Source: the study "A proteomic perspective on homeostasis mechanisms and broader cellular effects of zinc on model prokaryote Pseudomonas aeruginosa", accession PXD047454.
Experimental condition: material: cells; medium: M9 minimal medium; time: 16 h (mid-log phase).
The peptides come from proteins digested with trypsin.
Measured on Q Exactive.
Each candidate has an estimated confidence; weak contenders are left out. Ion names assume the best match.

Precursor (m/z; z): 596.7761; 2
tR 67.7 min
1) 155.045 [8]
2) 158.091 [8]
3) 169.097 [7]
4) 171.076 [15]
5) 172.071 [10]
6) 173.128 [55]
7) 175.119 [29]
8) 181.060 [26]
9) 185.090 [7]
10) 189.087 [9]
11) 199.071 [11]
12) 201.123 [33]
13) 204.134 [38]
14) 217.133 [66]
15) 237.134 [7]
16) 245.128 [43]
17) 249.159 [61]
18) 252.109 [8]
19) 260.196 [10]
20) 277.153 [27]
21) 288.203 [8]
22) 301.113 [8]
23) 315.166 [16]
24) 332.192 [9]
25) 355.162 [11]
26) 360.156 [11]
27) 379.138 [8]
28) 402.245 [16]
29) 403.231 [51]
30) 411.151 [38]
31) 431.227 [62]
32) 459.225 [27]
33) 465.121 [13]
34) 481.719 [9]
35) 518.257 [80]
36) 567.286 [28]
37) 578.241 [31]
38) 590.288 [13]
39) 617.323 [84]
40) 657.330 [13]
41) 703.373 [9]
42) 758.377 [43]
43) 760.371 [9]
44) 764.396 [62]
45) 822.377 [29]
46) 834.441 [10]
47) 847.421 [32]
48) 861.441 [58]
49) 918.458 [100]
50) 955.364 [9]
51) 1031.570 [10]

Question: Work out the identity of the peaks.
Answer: 204.134 -> y2, 332.192 -> y3, 403.231 -> y4, 518.257 -> y5, 617.323 -> y6, 764.396 -> y7, 861.441 -> y8, 431.227 -> y8^2+, 315.166 -> y3-NH3, 199.071 -> b2-H2O, 411.151 -> b4-H2O, 189.087 -> a2, 360.156 -> internal-DPF, 459.225 -> internal-DPFV

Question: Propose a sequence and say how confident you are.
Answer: ESDPFVDAQGK - 0.99

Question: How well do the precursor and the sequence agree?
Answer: m/z (calc) = 596.7777; error = -2.6 ppm.

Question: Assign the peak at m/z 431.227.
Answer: m/z 431.227, ion y8^2+, the last 8 residues (PFVDAQGK), charge 2+.